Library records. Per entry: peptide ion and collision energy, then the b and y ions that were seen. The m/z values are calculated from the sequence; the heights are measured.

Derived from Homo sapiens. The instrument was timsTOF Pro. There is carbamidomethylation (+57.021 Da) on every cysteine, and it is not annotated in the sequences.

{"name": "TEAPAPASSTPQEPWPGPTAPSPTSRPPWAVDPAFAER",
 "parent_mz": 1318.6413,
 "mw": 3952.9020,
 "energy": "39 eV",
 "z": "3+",
 "peaks": {"375.199": [9901, "y(3)"], "470.225": [9008, "b(5)"], "638.314": [9999, "b(7)"], "690.357": [7621, "y(6)"], "812.378": [891, "b(9)"], "1202.606": [6928, "y(23)²⁺"]}}

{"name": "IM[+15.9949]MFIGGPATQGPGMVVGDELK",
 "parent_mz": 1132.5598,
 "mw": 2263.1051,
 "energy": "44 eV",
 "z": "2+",
 "peaks": {"260.197": [4550, "y(2)"], "261.127": [8847, "b(2)"], "392.167": [7436, "b(3)"], "504.266": [5449, "y(4)"], "539.236": [9359, "b(4)"], "561.288": [3781, "y(5)"], "652.320": [4487, "b(5)"], "660.356": [9999, "y(6)"], "709.341": [2693, "b(6)"], "759.425": [6474, "y(7)"], "766.363": [5512, "b(7)"], "1101.561": [3142, "y(11)"], "1220.580": [1282, "b(12)"], "1229.620": [4550, "y(12)"], "1330.667": [6088, "y(13)"], "1498.757": [3205, "y(15)"], "1612.800": [4294, "y(17)"]}}

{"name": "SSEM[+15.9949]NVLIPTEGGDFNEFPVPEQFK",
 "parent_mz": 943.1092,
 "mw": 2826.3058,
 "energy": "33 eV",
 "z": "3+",
 "peaks": {"294.181": [3955, "y(2)"], "304.114": [2563, "b(3)"], "422.240": [2201, "y(3)"], "422.732": [2033, "y(7)²⁺"], "451.149": [1949, "b(4)"], "496.266": [4150, "y(8)²⁺"], "551.282": [3733, "y(4)"], "565.192": [1866, "b(5)"], "617.809": [4624, "y(10)²⁺"], "648.335": [5151, "y(5)"], "664.261": [4150, "b(6)"], "747.404": [2479, "y(6)"], "777.345": [2759, "b(7)"], "777.367": [585, "y(13)²⁺"], "844.456": [2812, "y(7)"], "870.399": [1949, "y(15)²⁺"], "890.429": [9442, "b(8)"], "969.449": [9999, "y(17)²⁺"], "987.482": [3398, "b(9)"], "991.525": [2423, "y(8)"], "1025.991": [4094, "y(18)²⁺"], "1082.533": [2479, "y(19)²⁺"], "1088.529": [585, "b(10)"], "1120.567": [2229, "y(9)"], "1189.089": [1588, "y(21)²⁺"], "1217.572": [1421, "b(11)"], "1234.610": [1476, "y(10)"], "1327.128": [919, "y(23)²⁺"], "1446.642": [1643, "b(14)"]}}

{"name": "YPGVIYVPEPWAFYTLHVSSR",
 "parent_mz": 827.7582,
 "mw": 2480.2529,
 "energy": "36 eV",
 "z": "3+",
 "peaks": {"349.183": [758, "y(3)"], "400.225": [5268, "y(7)²⁺"], "417.213": [3466, "b(4)"], "448.251": [4440, "y(4)"], "530.297": [4296, "b(5)"], "555.291": [3972, "y(9)²⁺"], "585.310": [9999, "y(5)"], "693.361": [830, "b(6)"], "698.394": [2311, "y(6)"], "732.375": [4585, "y(12)²⁺"], "792.429": [1697, "b(7)"], "799.442": [1553, "y(7)"], "845.423": [6498, "y(14)²⁺"], "894.957": [4548, "y(15)²⁺"], "962.505": [1805, "y(8)"], "976.489": [3972, "y(16)²⁺"], "1115.577": [2491, "b(10)"], "1180.611": [1877, "y(10)"]}}

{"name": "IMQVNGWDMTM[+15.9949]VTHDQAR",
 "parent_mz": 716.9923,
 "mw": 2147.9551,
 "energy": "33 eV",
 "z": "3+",
 "peaks": {"246.156": [9999, "y(2)"], "373.190": [5815, "b(3)"], "374.215": [6435, "y(3)"], "489.242": [3567, "y(4)"], "586.302": [6513, "b(5)"], "603.274": [5195, "y(10)²⁺"], "626.300": [5966, "y(5)"], "643.323": [8446, "b(6)"], "660.787": [3952, "y(11)²⁺"], "727.348": [6201, "y(6)"], "782.338": [5893, "y(13)²⁺"], "826.417": [2712, "y(7)"], "839.359": [6742, "y(14)²⁺"], "888.893": [7983, "y(15)²⁺"], "952.923": [4807, "y(16)²⁺"], "973.452": [5966, "y(8)"]}}